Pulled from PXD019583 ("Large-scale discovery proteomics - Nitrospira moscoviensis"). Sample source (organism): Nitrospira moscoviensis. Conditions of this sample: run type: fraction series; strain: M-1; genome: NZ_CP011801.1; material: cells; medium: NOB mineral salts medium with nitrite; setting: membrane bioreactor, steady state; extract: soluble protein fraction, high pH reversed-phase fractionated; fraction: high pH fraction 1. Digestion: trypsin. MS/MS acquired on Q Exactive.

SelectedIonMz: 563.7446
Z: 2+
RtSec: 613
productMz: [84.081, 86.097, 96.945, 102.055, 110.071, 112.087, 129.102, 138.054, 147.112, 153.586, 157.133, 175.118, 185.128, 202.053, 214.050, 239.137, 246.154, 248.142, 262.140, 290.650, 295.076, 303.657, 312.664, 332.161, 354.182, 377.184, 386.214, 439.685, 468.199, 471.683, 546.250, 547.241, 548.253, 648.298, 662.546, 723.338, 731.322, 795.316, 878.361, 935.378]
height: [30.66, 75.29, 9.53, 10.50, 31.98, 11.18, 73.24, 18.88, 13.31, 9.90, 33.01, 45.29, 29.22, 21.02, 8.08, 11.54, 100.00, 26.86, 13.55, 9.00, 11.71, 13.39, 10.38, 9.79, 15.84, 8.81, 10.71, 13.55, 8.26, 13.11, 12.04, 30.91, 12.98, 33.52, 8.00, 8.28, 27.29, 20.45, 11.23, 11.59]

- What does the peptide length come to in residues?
  Residue count: 10.

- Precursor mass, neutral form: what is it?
  The m/z less the proton mass (1.00728), all multiplied by 2, is 1125.475 Da.

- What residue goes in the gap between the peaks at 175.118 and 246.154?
  gap=71.036; residue=alanine (A); residue mass=71.037

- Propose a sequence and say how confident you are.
  LAM(ox)M(ox)TGEDAR [0.99]

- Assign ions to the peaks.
  y1 +R = 175.118 | y2 +A = 246.154 | y5 +GED = 547.241 | y8^2 +M(ox)M(ox)T = 471.683 | b2 +LA = 185.128 | b3 +M(ox) = 332.161 | y7-64 = 731.322 | y8-64 = 878.361 | y8-64^2 = 439.685 | a2 = 157.133 | internal M(ox)M(ox) = 295.076 | L/I immonium = 86.097 | E immonium = 102.055 | R-17 immonium = 112.087

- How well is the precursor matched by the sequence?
  The theoretical m/z is 563.7470, which gives an error of -4.3 ppm.

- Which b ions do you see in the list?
  b2 and b3.

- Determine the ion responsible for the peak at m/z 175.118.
  m/z 175.118 is due to y1, that is, the last residue (R), charge 1+.